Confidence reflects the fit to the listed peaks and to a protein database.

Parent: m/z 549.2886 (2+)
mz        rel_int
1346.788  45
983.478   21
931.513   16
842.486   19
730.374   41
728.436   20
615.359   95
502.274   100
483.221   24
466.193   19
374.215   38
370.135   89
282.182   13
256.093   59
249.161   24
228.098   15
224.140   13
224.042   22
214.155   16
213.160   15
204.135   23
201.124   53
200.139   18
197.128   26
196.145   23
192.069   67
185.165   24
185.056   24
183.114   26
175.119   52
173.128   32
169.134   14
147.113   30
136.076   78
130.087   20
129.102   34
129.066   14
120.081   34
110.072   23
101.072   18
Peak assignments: 101.07 [Q immonium] | 175.12 [y1+] | 185.06 [b2+] | 228.10 [a3+] | 256.09 [b3+] | 370.14 [b4+] | 374.22 [y3+] | 466.19 [b5-NH3+] | 483.22 [b5+] | 502.27 [y4+] | 615.36 [y5+] | 728.44 [y6+] | 842.49 [y7+]
Ranking:
* SN[Ammonia-loss]ANLLQAQR (75%)
* something else (25%)

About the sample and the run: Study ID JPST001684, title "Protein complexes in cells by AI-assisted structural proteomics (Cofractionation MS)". The sample derives from Bacillus subtilis subsp. subtilis str. 168. Sample conditions: strain: 168. The sample was digested using trypsin. Source instrument: Q Exactive.